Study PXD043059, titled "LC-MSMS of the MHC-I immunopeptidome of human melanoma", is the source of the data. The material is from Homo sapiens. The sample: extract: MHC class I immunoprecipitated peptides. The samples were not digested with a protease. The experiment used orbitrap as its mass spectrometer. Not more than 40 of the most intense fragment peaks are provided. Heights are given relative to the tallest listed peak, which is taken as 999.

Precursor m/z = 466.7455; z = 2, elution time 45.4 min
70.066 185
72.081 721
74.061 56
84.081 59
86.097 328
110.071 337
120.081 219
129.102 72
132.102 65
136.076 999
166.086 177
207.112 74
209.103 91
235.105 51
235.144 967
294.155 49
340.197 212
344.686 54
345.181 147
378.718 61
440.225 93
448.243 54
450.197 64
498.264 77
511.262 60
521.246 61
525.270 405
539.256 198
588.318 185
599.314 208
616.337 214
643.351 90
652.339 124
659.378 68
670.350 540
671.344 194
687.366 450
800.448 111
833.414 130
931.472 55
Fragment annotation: 136.076: Imm-Y; 235.144: a2; 72.081: Imm-V; 670.350: y7; 110.071: Imm-H; 86.097: Imm-L/I; 340.197: y3; 599.314: y6; 833.414: y8; 652.339: y7-H2O; 209.103: int(HA); 498.264: y5; 207.112: int(YA-CO); 132.102: y1; 74.061: Imm-T; 235.105: int(YA)
Potential peptides:
#1 VYATGTHAL, probability 0.99
Mods: none; Chemical formula: C42H65N11O13; Protein match: Pyrroline-5-carboxylate reductase 2 (PYCR2, Q96C36); Residues: 134-142; Protein's organism: Homo sapiens; Neutral mass: 931.476 Da